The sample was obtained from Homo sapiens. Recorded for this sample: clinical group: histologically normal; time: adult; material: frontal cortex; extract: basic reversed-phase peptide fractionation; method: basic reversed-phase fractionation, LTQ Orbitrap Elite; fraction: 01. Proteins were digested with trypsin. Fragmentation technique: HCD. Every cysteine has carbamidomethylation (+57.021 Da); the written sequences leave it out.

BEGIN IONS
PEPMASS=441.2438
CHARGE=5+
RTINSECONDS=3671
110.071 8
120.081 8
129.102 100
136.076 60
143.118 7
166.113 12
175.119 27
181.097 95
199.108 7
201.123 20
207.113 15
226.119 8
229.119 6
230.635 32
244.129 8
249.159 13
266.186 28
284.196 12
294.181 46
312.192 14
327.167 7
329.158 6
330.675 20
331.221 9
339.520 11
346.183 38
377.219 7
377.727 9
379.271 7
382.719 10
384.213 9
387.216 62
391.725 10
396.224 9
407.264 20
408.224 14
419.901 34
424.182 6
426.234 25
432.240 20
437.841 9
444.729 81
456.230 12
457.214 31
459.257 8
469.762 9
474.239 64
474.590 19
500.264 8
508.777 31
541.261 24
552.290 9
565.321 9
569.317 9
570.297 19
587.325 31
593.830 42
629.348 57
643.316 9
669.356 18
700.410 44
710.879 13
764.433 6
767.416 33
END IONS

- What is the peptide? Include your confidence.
  [-17.0265]-QSKVDKLYAGLKDLAEERR (99%)

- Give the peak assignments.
  y7^2 = 444.729; y6^2 = 387.216; imm(Y) = 136.076; y11^2 = 629.348; b11^2 = 593.830; y11^3 = 419.901; y13^2 = 767.416; y3^2 = 230.635; b9^2 = 508.777; y1 = 175.119; b4 = 426.234; b5 = 541.261; y5^2 = 330.675; internal-DL-CO = 201.123; b6 = 669.356; b4-H2O = 408.224; y12^2 = 710.879; y2^2 = 166.113; b9^3 = 339.520; b7-H2O^2 = 382.719; b7^2 = 391.725; b11^3 = 396.224; y5-NH3 = 643.316; parent-NH3^5 = 437.841; y2 = 331.221; y9^2 = 565.321; b9-NH3^2 = 500.264; internal-DK = 244.129; b3 = 327.167; y9^3 = 377.219; internal-DL = 229.119; b7-H2O = 764.433

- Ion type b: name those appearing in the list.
  b3, b4, b5, b6, b7, b9 and b11.

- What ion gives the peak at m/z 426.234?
  The ion observed at m/z 426.234 is b4. It represents the first 4 residues (QSKV), charge 1+.